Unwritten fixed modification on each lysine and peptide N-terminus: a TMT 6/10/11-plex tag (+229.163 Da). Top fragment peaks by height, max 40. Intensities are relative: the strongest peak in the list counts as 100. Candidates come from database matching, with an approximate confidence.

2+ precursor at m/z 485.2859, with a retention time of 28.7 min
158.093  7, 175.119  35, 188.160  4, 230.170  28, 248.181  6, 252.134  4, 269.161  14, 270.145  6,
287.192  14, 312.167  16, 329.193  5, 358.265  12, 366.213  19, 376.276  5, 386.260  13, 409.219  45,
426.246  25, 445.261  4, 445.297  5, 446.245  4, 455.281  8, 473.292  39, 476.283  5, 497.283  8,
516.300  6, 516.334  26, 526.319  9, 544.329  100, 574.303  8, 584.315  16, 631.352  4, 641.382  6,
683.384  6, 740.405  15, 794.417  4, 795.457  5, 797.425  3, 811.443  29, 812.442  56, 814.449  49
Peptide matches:
- GVSPQPR (90%)
Modified residues: only the fixed ones
Chemical formula: C39[13C]4H73N12[15N]O12
Calculated monoisotopic mass: 968.5606 Da
Precursor error: -3.5 ppm
Bond coverage: 4 of 6
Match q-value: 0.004
Order not shown by the fragments: P4-P6
Explained peaks: b3 at 473.292, y1 at 175.119, whole tag at 230.170, y5 at 584.315, b1 at 287.192, b2 at 386.260, a2 at 358.265, y4 at 497.283, b3-18 at 455.281, y1-17 at 158.093, y6 at 683.384, precursor-18^2 at 476.283, b6 at 795.457, a3 at 445.297

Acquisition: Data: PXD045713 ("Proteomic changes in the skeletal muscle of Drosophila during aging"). The sample was sourced from Drosophila melanogaster. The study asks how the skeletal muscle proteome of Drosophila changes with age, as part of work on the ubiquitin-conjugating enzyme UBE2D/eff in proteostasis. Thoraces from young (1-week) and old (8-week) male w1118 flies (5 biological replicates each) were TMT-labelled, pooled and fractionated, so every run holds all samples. Sample details: run type: fraction series; strain: w1118; material: thorax (skeletal muscle), male; mixed conditions: age 1 week and 8 weeks; fraction: 12. The enzyme used for digestion was trypsin. Fragmentation: HCD; instrument: Orbitrap Fusion.